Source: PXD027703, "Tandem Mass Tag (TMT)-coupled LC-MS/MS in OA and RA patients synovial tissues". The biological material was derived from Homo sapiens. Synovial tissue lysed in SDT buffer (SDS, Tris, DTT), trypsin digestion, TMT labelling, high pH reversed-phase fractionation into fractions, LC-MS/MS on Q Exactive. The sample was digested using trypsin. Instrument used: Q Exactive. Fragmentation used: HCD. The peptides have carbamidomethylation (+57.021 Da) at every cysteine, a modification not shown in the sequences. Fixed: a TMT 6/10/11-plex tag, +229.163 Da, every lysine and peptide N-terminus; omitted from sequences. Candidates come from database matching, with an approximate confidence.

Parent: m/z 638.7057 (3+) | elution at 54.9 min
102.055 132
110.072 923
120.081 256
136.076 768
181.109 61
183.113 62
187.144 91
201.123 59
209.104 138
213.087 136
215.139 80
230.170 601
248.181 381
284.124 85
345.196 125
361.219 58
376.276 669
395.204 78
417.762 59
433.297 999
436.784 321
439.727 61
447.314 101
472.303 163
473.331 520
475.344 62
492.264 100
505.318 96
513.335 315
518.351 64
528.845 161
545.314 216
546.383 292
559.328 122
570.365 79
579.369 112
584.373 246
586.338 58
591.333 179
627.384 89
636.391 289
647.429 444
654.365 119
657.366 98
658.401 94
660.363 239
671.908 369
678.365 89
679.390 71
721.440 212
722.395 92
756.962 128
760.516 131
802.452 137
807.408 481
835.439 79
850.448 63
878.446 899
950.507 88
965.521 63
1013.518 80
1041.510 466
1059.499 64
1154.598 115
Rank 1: DFVSEAYLITLGK
P(correct): 80%
Other contenders: DFVSEAYLLTLGK, 15%
The I/L forms fit the peaks equally well.
Precursor neutral mass: 1913.095 Da
Fragment matches, assuming the first:
Imm-E 102.055
Imm-F 120.081
Imm-Y 136.076
int. IT-CO 187.144
int. IT 215.139
tag ion 230.170
b1 345.196
y1 376.276
y2 433.297
b2 492.264
y3 546.383
b3 591.333
y4 647.429
b4 678.365
y5 760.516
b5 807.408
a6 850.448
b6 878.446
a7 1013.518
b7 1041.510
b8 1154.598